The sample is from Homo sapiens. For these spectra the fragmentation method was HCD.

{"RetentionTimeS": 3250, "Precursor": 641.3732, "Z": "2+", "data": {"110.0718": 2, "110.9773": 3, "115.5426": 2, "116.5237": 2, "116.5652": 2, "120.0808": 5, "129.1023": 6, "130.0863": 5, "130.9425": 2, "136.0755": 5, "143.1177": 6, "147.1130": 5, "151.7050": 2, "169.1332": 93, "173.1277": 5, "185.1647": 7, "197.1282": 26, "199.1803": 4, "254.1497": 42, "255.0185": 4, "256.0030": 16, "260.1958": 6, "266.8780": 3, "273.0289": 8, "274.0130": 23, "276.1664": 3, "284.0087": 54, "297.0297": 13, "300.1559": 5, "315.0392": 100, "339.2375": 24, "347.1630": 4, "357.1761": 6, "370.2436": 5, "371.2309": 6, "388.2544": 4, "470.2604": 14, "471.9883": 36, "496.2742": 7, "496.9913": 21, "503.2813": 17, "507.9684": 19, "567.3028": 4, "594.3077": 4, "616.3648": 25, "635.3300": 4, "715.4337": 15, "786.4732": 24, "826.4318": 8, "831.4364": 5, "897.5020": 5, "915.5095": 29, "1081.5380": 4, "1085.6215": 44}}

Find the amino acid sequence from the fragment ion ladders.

The neutral mass is 1280.732 Da for the 2+ precursor at m/z 641.3732.

y series from the C-terminal end, starting value H2O + H+ (19.018):
y1 147.1130: +128.0952 = K
y2 260.1958: +113.0828 = L/I
y3 388.2544: +128.0586 = Q
y4 503.2813: +115.0269 = D
y5 616.3648: +113.0835 = L/I
y6 715.4337: +99.0689 = V
y7 786.4732: +71.0395 = A
y8 915.5095: +129.0363 = E
y10 1085.6215: +170.1120 = a gap (could be A + V, or G + L/I, in either order)
Last y -> MH+ (whole peptide): 196.12 = a gap (could be P + V, in either order)

b series, read from the N-terminus, beginning at a proton (1.007):
b2 197.1282: +196.1209 = a gap (could be P + V, in either order)
b3 254.1497: +57.0215 = G
b5 496.2742: +242.1245 = a gap (could be E + L/I, or K + N, in either order)

From b 254.1497, y 915.5095 and the neutral mass: 113.09 = L/I

These singly charged ions give only part of the sequence: [196.1209 Da]GLEAVLDQLK. I and L are not distinguished.

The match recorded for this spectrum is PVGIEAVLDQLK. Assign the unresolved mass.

196.1209 Da is PV, whose residues add up to 196.121.
Whole peptide: calculated 1280.734 Da, measured 1280.732.

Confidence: 99%
Fragment annotation:
- a2, 169.1332
- y10, 1085.6215
- b3, 254.1497
- y8, 915.5095
- b2, 197.1282
- y5, 616.3648
- y7, 786.4732
- y4, 503.2813
- y6, 715.4337
- int LDQL, 470.2604
- b5, 496.2742
- y3-NH3, 371.2309
- y1-H2O, 129.1023
- int LDQ, 357.1761
- y2, 260.1958
- int GIE, 300.1559
- y3-H2O, 370.2436
- y1-NH3, 130.0863
- y1, 147.1130
- y8-H2O, 897.5020
- y3, 388.2544